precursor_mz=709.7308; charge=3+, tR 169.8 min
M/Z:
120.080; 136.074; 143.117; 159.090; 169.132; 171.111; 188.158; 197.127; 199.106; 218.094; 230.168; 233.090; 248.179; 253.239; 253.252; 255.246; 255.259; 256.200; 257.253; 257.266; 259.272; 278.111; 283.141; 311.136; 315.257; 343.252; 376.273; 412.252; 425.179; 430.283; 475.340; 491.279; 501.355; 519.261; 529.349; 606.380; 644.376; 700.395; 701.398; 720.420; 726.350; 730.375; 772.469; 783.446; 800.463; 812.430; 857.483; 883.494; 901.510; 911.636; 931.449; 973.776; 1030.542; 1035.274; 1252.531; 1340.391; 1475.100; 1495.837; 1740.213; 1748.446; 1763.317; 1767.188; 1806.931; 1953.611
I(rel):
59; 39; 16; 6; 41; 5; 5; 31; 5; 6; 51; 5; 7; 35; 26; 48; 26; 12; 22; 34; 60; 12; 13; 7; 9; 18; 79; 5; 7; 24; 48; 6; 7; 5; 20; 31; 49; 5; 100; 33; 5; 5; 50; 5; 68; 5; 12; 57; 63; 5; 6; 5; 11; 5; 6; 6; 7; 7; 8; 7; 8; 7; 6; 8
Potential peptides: {"[TMT6plex]-ISVDGVTPVFYNMVK[TMT6plex]": "99%"}
Theoretical neutral mass: 2126.1851 Da; Precursor error: -6.8 ppm; Intensity explained: 63%; Backbone bonds with an ion: 12 of 14; Species: Mytilus galloprovincialis
Fragment assignments:
ion	m/z
immonium F	120.080
immonium Y	136.074
int(PV-CO)	169.132
int(TP-CO)	171.111
int(PV)	197.127
int(TP)	199.106
whole tag	230.168
int(YN)	278.111
int(FY-CO)	283.141
int(FY)	311.136
a1	315.257
b1	343.252
y1	376.273
int(FYN)	425.179
b2	430.283
y2	475.340
a3	501.355
b3	529.349
y3	606.380
b4	644.376
b5	701.398
y4	720.420
a6	772.469
b6	800.463
b7	901.510
y6	1030.542

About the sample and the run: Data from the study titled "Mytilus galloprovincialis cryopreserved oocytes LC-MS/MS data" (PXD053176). organism=Mytilus galloprovincialis. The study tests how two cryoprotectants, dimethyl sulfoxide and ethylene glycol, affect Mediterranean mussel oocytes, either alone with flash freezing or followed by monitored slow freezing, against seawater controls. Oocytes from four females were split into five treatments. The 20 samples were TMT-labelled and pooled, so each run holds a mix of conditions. The sample: material: oocytes; multiplexed conditions: seawater control, DMSO 1.5 M, ethylene glycol 1.5 M, each cryoprotectant with flash freezing or monitored slow freezing; fraction: 7. Digested with trypsin. Run on LTQ Orbitrap Elite.